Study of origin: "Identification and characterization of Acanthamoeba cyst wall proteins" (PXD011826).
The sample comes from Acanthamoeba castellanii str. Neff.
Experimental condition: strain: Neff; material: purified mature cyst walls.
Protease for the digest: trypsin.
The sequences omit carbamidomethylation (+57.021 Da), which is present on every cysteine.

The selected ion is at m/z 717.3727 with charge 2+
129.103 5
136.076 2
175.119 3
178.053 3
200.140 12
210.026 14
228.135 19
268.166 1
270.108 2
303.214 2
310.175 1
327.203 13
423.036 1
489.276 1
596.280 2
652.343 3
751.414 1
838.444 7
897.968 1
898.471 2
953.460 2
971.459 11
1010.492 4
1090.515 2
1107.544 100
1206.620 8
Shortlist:
1. NLVPGDSVYGEKR: 99%
Mods: none | Chemical formula: C62H100N18O21 | Calculated mass: 1432.7310 Da | Precursor error: -0.1 ppm | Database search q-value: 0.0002 | Source protein: rRNA 2'-O-methyltransferase fibrillarin (ACA1_025690, L8GIQ2) | Residues: 97-109 | Observed mass: 1432.731 Da | Order not shown by the fragments: N1-L2, G5-D6, G10-E11
Ion assignments: 175.119 y1+, 303.214 y2+, 489.276 y4+, 652.343 y5+, 751.414 y6+, 838.444 y7+, 1010.492 y9+, 1107.544 y10+, 1206.620 y11+, 228.135 b2+, 327.203 b3+, 1090.515 y10-NH3+, 310.175 b3-NH3+, 200.140 a2+, 270.108 int. PGD, 136.076 immonium Y